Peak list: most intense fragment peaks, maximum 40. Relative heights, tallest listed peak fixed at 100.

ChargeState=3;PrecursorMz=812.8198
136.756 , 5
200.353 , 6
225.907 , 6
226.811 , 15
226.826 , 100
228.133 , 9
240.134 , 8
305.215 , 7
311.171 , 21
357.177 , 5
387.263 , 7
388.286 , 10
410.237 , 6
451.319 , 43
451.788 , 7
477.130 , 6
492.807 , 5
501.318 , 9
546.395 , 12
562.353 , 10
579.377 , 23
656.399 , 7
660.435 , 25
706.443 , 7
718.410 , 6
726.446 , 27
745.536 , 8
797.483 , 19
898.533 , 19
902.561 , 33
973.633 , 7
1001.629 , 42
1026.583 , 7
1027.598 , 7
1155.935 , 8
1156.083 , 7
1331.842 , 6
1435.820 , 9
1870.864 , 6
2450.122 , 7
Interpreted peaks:
m/z 451.319: y1
m/z 579.377: y2
m/z 726.446: y3
m/z 797.483: y4
m/z 898.533: y5
m/z 1026.583: y6
m/z 1435.820: y11
m/z 718.410: y11^2+
m/z 546.395: b2
m/z 660.435: b3
m/z 387.263: b4^2+
m/z 902.561: b5
m/z 451.788: b5^2+
m/z 1001.629: b6
m/z 501.318: b6^2+
m/z 656.399: b10^2+
m/z 562.353: y2-NH3
m/z 492.807: b6-NH3^2+
m/z 973.633: a6
m/z 228.133: int LN
m/z 240.134: int PAA
m/z 311.171: int PAAA
m/z 357.177: int NIE
m/z 410.237: int PAAAV
m/z 305.215: whole tag
Peptide: K(tmtpro)LNIEVPAAAVQTAFQK(tmtpro), 85% / (tmtpro)-KLNIEVPAAAVQTAFQK(tmtpro), 10%
Elemental formula: C99[13C]14H188N24[15N]4O30 | Monoisotopic mass: 2435.4397 Da | Explained intensity: 65% | Backbone bonds with an ion: 12 of 16 | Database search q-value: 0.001 | Source protein: Trigger factor (tig, Q6MH01) | Protein positions: 14-30 | Taxon: Bdellovibrio bacteriovorus | Stretches of unproven order: K1-L2, P7-A10

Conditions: Proteins were subjected to digestion with trypsin. The instrument used was Orbitrap Fusion Lumos.